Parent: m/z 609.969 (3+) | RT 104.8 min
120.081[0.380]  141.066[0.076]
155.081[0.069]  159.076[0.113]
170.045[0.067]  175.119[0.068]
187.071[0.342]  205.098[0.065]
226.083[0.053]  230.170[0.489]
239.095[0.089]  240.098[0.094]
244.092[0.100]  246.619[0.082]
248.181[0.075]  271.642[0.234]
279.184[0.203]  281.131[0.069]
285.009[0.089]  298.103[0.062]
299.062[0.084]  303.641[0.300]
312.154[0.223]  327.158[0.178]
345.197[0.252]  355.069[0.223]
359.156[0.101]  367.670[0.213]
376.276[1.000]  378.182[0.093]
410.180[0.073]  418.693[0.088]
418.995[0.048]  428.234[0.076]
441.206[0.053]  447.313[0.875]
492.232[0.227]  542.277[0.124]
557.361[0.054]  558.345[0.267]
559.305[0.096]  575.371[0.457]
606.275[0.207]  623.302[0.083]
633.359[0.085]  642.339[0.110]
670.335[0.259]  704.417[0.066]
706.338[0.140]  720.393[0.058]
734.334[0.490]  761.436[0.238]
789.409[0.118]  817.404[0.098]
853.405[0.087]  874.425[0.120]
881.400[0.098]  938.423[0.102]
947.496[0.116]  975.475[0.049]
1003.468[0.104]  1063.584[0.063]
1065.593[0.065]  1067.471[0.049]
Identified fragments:
m/z 376.276: y1
m/z 447.313: y2
m/z 734.334: b4
m/z 230.170: intact tag
m/z 575.371: y3
m/z 120.081: immonium F
m/z 187.071: internal GE
m/z 558.345: y3-17
m/z 670.335: b4-64
m/z 345.197: b1
m/z 761.436: y5
m/z 492.232: b2
m/z 606.275: b3
m/z 706.338: a4
m/z 542.277: b3-64
m/z 874.425: b6-64
m/z 947.496: y7
m/z 159.076: internal GE-28
m/z 1003.468: b7-64
m/z 938.423: b6
m/z 244.092: internal GEG
m/z 817.404: b5-64
m/z 881.400: b5
m/z 853.405: a5
m/z 428.234: b2-64
m/z 704.417: y4
m/z 205.098: internal FG
m/z 557.361: y3-18
m/z 226.083: internal GEG-18
m/z 1067.471: b7
Candidates, best first:
1. [TMT6plex]-DM[Oxidation]NQFGEGEQAK[TMT6plex] (99%)
PTMs: a TMT 6/10/11-plex tag on the N-terminus, oxidation on M2 and a TMT 6/10/11-plex tag on K12 | Chemical formula: C71[13C]8H124N18[15N]2O27S | Theoretical neutral mass: 1826.8875 Da | Intensity explained: 66% | Backbone bonds with an ion: 11 of 11 | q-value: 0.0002 | Source protein: Vigilin (HDLBP, Q00341) | Species: Homo sapiens | Order not fixed by the main ion series: none

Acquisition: Sample origin: Homo sapiens. The sample: material: lung tissue; clinical group: never-smoker lung adenocarcinoma without EGFR or ALK alteration; extract: tryptic peptides, high-pH reversed-phase fraction, global proteome; fraction: 13. Proteolysis: trypsin. Fragmentation: HCD; instrument: Q Exactive.